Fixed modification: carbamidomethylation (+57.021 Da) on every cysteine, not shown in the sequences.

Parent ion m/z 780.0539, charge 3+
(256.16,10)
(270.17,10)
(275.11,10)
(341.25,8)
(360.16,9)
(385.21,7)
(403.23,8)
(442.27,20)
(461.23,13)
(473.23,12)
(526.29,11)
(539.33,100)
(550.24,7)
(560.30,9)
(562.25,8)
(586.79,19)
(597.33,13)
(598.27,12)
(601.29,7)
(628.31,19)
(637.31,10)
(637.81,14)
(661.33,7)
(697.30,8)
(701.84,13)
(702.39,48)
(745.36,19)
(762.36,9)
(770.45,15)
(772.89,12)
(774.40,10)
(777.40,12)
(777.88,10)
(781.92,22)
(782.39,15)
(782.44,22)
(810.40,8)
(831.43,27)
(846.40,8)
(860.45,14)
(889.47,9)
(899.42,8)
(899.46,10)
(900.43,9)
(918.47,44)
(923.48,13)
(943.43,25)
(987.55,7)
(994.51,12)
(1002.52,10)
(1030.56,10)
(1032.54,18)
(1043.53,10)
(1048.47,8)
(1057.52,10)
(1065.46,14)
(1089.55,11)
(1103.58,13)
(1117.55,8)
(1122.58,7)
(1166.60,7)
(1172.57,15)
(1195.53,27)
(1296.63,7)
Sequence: [Acetyl]-MTPTKPM[Oxidation]VVETFSEYPPLGR [0.75]
Peak labels:
270.17: y5 2+
275.11: b2
442.27: y4
539.33: y5
586.79: b10 2+
601.29: b5
628.31: b11-H2O 2+
637.31: b11 2+
637.81: b11 2+ iso1
701.84: b12-H2O 2+
702.39: y6
745.36: b13-H2O 2+
831.43: y7
900.43: b15 2+
918.47: y8
1032.54: y18 2+
1043.53: b9
1166.60: y10
1172.57: b10

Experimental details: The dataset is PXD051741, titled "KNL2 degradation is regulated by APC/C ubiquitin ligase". Material from Arabidopsis thaliana was analysed. The sample: extract: IgG bead affinity purification, in-gel tryptic digest. For digestion, trypsin was used. The measurements were made on maXis.